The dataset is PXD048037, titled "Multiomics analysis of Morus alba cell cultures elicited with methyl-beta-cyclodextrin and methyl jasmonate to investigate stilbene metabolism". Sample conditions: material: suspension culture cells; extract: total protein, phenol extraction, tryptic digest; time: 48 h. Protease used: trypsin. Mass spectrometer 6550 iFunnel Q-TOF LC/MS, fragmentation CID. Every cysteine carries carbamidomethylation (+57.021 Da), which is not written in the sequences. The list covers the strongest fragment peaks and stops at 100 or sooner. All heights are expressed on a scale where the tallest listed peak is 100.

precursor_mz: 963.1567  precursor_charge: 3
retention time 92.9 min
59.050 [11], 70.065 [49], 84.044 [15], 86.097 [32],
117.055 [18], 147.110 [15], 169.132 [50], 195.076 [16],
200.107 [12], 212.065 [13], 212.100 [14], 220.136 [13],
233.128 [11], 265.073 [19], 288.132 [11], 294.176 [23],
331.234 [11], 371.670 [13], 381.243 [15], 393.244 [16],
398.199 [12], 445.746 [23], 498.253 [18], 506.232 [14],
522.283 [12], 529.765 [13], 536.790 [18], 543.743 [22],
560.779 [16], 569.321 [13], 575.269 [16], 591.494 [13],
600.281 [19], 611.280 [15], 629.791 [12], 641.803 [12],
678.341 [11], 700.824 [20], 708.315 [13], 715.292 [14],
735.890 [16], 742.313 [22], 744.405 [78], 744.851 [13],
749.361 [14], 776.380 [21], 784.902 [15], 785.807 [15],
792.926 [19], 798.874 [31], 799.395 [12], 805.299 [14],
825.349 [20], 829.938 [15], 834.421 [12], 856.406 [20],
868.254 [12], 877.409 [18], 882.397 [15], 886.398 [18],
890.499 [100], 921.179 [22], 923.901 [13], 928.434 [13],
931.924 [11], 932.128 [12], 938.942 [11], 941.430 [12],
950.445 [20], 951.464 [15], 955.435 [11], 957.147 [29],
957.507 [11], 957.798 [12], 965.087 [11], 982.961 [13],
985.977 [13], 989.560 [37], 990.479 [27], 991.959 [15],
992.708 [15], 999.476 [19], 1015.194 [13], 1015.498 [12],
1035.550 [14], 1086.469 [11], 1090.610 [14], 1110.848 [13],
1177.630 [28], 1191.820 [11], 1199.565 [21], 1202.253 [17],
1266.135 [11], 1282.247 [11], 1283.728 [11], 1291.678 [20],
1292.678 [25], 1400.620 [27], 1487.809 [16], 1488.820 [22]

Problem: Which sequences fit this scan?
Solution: YCPHALVNMISNPVNSTVPIASEVFK [99%]

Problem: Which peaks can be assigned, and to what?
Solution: 70.065 imm(P), 84.044 imm(E-H2O), 86.097 imm(L/I), 147.110 y1, 212.100 NP internal, 294.176 y2, 371.670 b6²⁺, 393.244 y3, 398.199 SNPV internal, 445.746 y8²⁺, 498.253 PIASE internal, 522.283 y4, 543.743 b9²⁺, 600.281 b10²⁺, 700.824 b12²⁺, 735.890 y14-NH3²⁺, 744.405 y14²⁺, 749.361 b13²⁺, 792.926 y15-NH3²⁺, 798.874 b14²⁺, 890.499 y8, 941.430 b17-NH3²⁺, 955.435 b8, 957.147 precursor-H2O³⁺, 989.560 y9, 990.479 b18-H2O²⁺, 999.476 b18²⁺, 1015.498 y19-NH3²⁺, 1086.469 b9, 1090.610 y10, 1177.630 y11, 1199.565 b10, 1291.678 y12, 1292.678 y12 M+1, 1400.620 b12, 1487.809 y14, 1488.820 y14 M+1

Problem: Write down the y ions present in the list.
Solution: y1, y2, y3, y4, y8, y9, y10, y11, y12 and y14.

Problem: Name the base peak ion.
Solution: mz=890.499; ion=y8; description=the last 8 residues (PIASEVFK), charge 1+